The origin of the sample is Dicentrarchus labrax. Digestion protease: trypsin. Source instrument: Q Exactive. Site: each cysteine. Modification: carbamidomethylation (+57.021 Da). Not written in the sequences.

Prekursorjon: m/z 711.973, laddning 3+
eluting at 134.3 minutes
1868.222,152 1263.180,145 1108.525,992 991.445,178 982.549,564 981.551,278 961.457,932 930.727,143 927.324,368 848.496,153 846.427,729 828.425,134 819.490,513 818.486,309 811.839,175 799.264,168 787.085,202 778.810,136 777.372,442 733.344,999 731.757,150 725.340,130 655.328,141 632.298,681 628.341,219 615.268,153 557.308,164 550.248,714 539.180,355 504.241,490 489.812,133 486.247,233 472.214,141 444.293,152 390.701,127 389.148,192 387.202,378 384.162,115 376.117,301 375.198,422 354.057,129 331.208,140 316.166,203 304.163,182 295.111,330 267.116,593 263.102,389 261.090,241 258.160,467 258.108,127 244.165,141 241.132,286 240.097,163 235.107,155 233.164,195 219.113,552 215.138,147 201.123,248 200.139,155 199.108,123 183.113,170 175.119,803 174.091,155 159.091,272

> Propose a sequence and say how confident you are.
YMEDMEQVFDLTQEAER
Conf.: very high
Alternatives: none close

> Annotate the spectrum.
175.119 -> y1, 215.138 -> internal LT, 240.097 -> internal EQ-18, 258.108 -> internal EQ, 261.090 -> internal ME, 263.102 -> internal FD, 267.116 -> a2, 295.111 -> b2, 304.163 -> y2, 375.198 -> y3, 376.117 -> internal MED, 389.148 -> internal MEQ, 504.241 -> y4, 539.180 -> b4, 615.268 -> y5-17, 632.298 -> y5, 733.344 -> y6, 799.264 -> b6, 828.425 -> y7-18, 846.427 -> y7, 927.324 -> b7, 961.457 -> y8, 1108.525 -> y9
Probable co-eluting peptide: SFKPDFGAEGIYGGFLLGVR (3+, m/z 710.71): 235.107 -> b2, 331.208 -> y3, 444.293 -> y4, 818.486 -> y8, 981.551 -> y9